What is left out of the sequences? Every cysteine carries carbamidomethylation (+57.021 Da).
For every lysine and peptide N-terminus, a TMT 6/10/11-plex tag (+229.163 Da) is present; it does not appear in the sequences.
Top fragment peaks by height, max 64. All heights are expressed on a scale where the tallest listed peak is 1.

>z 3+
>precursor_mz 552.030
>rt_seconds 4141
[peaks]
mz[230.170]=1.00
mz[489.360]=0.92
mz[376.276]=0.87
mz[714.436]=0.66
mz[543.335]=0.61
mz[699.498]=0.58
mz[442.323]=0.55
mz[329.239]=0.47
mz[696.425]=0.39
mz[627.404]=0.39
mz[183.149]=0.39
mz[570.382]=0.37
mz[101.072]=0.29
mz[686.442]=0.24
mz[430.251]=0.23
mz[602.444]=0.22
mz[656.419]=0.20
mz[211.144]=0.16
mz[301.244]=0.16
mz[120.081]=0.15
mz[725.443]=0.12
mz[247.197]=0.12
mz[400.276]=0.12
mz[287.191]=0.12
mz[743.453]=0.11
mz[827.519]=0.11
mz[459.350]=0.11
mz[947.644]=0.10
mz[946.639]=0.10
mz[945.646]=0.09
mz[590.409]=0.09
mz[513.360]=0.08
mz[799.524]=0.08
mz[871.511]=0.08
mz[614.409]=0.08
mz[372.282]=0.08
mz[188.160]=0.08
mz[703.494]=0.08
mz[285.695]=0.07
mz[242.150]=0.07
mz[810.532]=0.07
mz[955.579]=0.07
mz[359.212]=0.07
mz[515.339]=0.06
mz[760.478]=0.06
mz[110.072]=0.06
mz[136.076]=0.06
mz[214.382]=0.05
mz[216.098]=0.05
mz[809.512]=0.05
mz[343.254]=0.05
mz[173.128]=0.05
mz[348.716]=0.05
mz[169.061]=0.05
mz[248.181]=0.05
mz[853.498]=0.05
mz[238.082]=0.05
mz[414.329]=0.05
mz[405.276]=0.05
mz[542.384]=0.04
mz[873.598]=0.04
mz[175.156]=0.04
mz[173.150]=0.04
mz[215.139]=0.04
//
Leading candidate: VIQGSLQPIIK
How sure: confident
Protein: Periostin (Postn, Q62009)
Position in protein: 686-696
Organism: Mus musculus
Measured neutral mass: 1653.068 Da
Fragment assignments: 101.07 (imm Q), 183.15 (internal PI-CO), 211.14 (internal PI), 230.17 (intact tag), 242.15 (internal IQ), 301.24 (a1+), 329.24 (b1+), 376.28 (y1+), 414.33 (a2+), 442.32 (b2+), 489.36 (y2+), 542.38 (a3+), 570.38 (b3+), 602.44 (y3+), 627.40 (b4+), 686.44 (a5+), 696.43 (b5-H2O+), 699.50 (y4+), 714.44 (b5+), 799.52 (a6+), 809.51 (b6-H2O+), 810.53 (y5-NH3+), 827.52 (b6+), 955.58 (b7+)

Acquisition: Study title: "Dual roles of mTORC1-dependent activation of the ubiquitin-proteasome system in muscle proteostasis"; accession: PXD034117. The sample analysed here came from Mus musculus. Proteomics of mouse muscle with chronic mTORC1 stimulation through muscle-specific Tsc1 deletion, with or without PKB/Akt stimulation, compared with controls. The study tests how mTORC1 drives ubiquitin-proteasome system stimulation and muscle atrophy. The sample: material: skeletal muscle. Digestion enzyme: trypsin. The data come from Q Exactive HF.